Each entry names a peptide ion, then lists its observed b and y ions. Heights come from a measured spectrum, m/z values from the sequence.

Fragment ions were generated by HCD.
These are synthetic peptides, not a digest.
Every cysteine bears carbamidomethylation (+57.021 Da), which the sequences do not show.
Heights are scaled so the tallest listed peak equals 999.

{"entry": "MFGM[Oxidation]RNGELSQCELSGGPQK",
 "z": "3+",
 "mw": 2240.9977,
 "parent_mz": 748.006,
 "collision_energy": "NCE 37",
 "peaks": [[147.113, 353, "y1"], [275.171, 166, "y2"], [279.116, 181, "b2"], [336.138, 109, "b3"], [372.224, 658, "y3"], [429.246, 480, "y4"], [470.194, 217, "b8++"], [486.267, 646, "y5"], [570.252, 89, "b10++"], [573.299, 999, "y6"], [686.383, 662, "y7"], [810.339, 103, "b7"], [815.426, 468, "y8"], [939.381, 463, "b8"], [975.456, 673, "y9"], [1052.465, 184, "b9"], [1103.515, 90, "y10"], [1139.497, 176, "b10"], [1190.547, 220, "y11"], [1427.586, 71, "b12"]]}

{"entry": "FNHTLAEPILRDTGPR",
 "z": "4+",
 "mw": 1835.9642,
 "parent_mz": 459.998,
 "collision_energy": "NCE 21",
 "peaks": [[175.119, 2, "y1"], [250.616, 2, "b4++"], [272.172, 2, "y2"], [307.158, 17, "b5++"], [342.201, 415, "y9+++"], [342.677, 30, "b6++"], [351.188, 17, "y6++"], [399.178, 11, "b3"], [407.198, 91, "b7++"], [407.730, 54, "y7++"], [408.895, 2, "y11+++"], [430.241, 27, "y4"], [464.272, 56, "y8++"], [500.225, 19, "b4"], [512.799, 999, "y9++"], [525.958, 5, "y14+++"], [563.973, 40, "y15+++"], [568.809, 27, "b10++"], [577.320, 89, "y10++"], [612.838, 93, "y11++"], [669.380, 6, "y12++"], [684.346, 91, "b6"], [719.904, 5, "y13++"], [813.389, 78, "b7"]]}

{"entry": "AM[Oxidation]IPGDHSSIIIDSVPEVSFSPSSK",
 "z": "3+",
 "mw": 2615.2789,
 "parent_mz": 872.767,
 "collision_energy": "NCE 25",
 "peaks": [[147.113, 35, "y1"], [219.080, 114, "b2"], [332.164, 79, "b3"], [418.230, 92, "y4"], [505.262, 66, "y5"], [513.240, 50, "b10++"], [532.767, 520, "y10++"], [569.782, 170, "b11++"], [582.301, 27, "y11++"], [626.324, 65, "b12++"], [652.330, 35, "y6"], [683.837, 92, "b13++"], [727.353, 123, "b14++"], [739.362, 111, "y7"], [838.430, 73, "y8"], [1025.472, 72, "b10"], [1064.526, 999, "y10"], [1138.556, 150, "b11"], [1365.653, 47, "y13"], [1366.667, 38, "b13"], [1552.768, 65, "b15"]]}

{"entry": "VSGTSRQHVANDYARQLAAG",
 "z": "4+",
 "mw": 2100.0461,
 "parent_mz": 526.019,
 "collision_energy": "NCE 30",
 "peaks": [[147.076, 524, "y2"], [187.108, 101, "b2"], [218.114, 31, "y3"], [244.129, 12, "b3"], [418.206, 19, "b12+++"], [427.217, 394, "b8++"], [476.752, 386, "b9++"], [512.270, 155, "b10++"], [548.273, 91, "b15+++"], [569.292, 75, "b11++"], [586.299, 39, "y16+++"], [590.959, 987, "b16+++"], [615.357, 35, "y6"], [619.982, 151, "y17+++"], [626.805, 242, "b12++"], [628.654, 999, "b17+++"], [652.333, 887, "b18+++"], [676.012, 58, "b19+++"], [686.394, 58, "y7"], [716.369, 33, "b7"], [821.906, 19, "b15++"], [853.427, 119, "b8"], [878.945, 32, "y16++"], [885.935, 190, "b16++"], [929.469, 71, "y17++"], [942.477, 99, "b17++"], [964.485, 36, "y9"], [977.996, 53, "b18++"]]}

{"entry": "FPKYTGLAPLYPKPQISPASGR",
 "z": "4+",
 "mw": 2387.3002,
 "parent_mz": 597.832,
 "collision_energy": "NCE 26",
 "peaks": [[175.119, 12, "y1"], [244.135, 37, "y5++"], [245.128, 7, "b2"], [287.651, 26, "y6++"], [319.171, 10, "b5++"], [319.172, 10, "y3"], [347.682, 9, "b6++"], [404.224, 55, "b7++"], [434.238, 13, "y12+++"], [439.742, 100, "b8++"], [456.749, 63, "y9++"], [487.262, 155, "y5"], [488.269, 87, "b9++"], [504.284, 999, "y14+++"], [520.796, 33, "y10++"], [527.963, 85, "y15+++"], [536.287, 10, "b4"], [544.811, 31, "b10++"], [569.322, 360, "y11++"], [574.294, 64, "y6"], [626.342, 12, "b11++"], [637.334, 13, "b5"], [650.854, 417, "y12++"], [687.378, 14, "y7"], [694.356, 36, "b6"], [707.396, 173, "y13++"], [715.400, 19, "y20+++"], [747.751, 14, "y21+++"], [755.922, 903, "y14++"], [791.441, 47, "y15++"], [807.440, 184, "b7"], [815.437, 9, "y8"], [851.472, 42, "b15++"], [878.477, 461, "b8"], [908.014, 22, "b16++"], [912.490, 98, "y9"], [951.530, 14, "b17++"], [1088.614, 31, "b10"], [1137.637, 35, "y11"], [1251.677, 7, "b11"]]}

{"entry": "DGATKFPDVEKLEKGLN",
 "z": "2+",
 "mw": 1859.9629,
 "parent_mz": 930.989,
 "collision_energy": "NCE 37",
 "peaks": [[133.061, 181, "y1"], [173.056, 625, "b2"], [244.093, 999, "b3"], [345.140, 719, "b4"], [431.261, 408, "y4"], [473.235, 142, "b5"], [560.304, 165, "y5"], [620.304, 865, "b6"], [673.388, 145, "y6"], [715.862, 34, "b13++"], [717.357, 54, "b7"], [801.483, 183, "y7"], [808.420, 37, "b15++"], [930.525, 138, "y8"], [1029.594, 60, "y9"], [1060.495, 47, "b10"], [1144.621, 39, "y10"], [1241.674, 282, "y11"], [1388.742, 68, "y12"]]}

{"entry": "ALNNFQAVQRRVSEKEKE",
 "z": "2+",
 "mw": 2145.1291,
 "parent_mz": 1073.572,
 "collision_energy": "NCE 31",
 "peaks": [[185.128, 89, "b2"], [276.155, 180, "y2"], [299.171, 114, "b3"], [405.198, 54, "y3"], [413.214, 106, "b4"], [533.293, 98, "y4"], [560.283, 157, "b5"], [649.857, 72, "b11++"], [742.908, 41, "b13++"], [749.368, 54, "y6"], [793.934, 204, "y13++"], [807.429, 213, "b14++"], [848.436, 59, "y7"], [867.468, 68, "y14++"], [871.476, 190, "b15++"], [924.490, 76, "y15++"], [935.998, 304, "b16++"], [1000.045, 999, "b17++"], [1004.537, 62, "y8"]]}

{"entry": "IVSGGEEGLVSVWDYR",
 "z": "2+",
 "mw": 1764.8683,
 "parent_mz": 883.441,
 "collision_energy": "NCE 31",
 "peaks": [[175.119, 136, "y1"], [213.160, 315, "b2"], [300.192, 70, "b3"], [338.182, 956, "y2"], [357.213, 21, "b4"], [453.209, 127, "y3"], [639.289, 375, "y4"], [729.341, 134, "b8"], [738.357, 141, "y5"], [825.389, 836, "y6"], [842.425, 54, "b9"], [924.457, 706, "y7"], [941.494, 21, "b10"], [1037.542, 185, "y8"], [1094.563, 772, "y9"], [1223.605, 490, "y10"], [1352.648, 131, "y11"], [1409.670, 193, "y12"], [1466.691, 280, "y13"], [1553.723, 999, "y14"], [1652.792, 51, "y15"]]}

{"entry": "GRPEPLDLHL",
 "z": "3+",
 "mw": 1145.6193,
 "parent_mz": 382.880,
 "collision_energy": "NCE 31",
 "peaks": [[132.102, 19, "y1"], [214.130, 437, "b2"], [220.616, 28, "b4++"], [269.161, 568, "y2"], [311.183, 317, "b3"], [382.245, 125, "y3"], [440.225, 999, "b4"], [497.272, 266, "y4"], [537.278, 200, "b5"], [610.356, 92, "y5"]]}

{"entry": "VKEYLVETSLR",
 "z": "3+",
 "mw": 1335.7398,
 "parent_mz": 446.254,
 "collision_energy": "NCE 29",
 "peaks": [[175.119, 173, "y1"], [188.121, 15, "y3++"], [228.171, 60, "b2"], [238.645, 35, "y4++"], [260.642, 2, "b4++"], [288.203, 95, "y2"], [317.184, 21, "b5++"], [357.213, 56, "b3"], [366.718, 7, "b6++"], [375.235, 300, "y3"], [476.283, 760, "y4"], [481.763, 2, "b8++"], [520.277, 86, "b4"], [605.325, 999, "y5"], [619.343, 58, "y10++"], [633.361, 401, "b5"], [704.394, 147, "y6"], [732.429, 81, "b6"], [817.478, 8, "y7"], [861.472, 13, "b7"], [962.519, 5, "b8"], [980.541, 7, "y8"], [1109.584, 3, "y9"]]}

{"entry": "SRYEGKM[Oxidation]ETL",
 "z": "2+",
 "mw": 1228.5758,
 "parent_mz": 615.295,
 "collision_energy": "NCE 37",
 "peaks": [[132.102, 141, "y1"], [233.150, 278, "y2"], [244.140, 138, "b2"], [361.185, 40, "b6++"], [407.204, 49, "b3"], [412.197, 10, "y7++"], [434.703, 75, "b7++"], [499.224, 99, "b8++"], [536.246, 366, "b4"], [549.748, 60, "b9++"], [593.268, 403, "b5"], [694.344, 22, "y6"], [721.363, 999, "b6"], [868.398, 44, "b7"], [997.441, 26, "b8"]]}

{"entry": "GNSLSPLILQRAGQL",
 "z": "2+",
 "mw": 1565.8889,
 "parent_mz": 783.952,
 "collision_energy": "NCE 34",
 "peaks": [[132.102, 7, "y1"], [172.072, 146, "b2"], [259.104, 282, "b3"], [260.160, 12, "y2"], [317.182, 5, "y3"], [372.188, 30, "b4"], [388.219, 5, "y4"], [459.220, 47, "b5"], [506.319, 7, "y9++"], [544.320, 117, "y5"], [554.846, 59, "y10++"], [556.273, 5, "b6"], [598.362, 6, "y11++"], [654.375, 31, "b13++"], [669.357, 12, "b7"], [672.379, 195, "y6"], [782.441, 8, "b8"], [785.463, 432, "y7"], [898.547, 257, "y8"], [1011.631, 93, "y9"], [1108.684, 999, "y10"], [1179.684, 17, "b11"], [1195.716, 402, "y11"], [1250.722, 9, "b12"], [1307.743, 11, "b13"], [1308.800, 39, "y12"], [1395.832, 20, "y13"]]}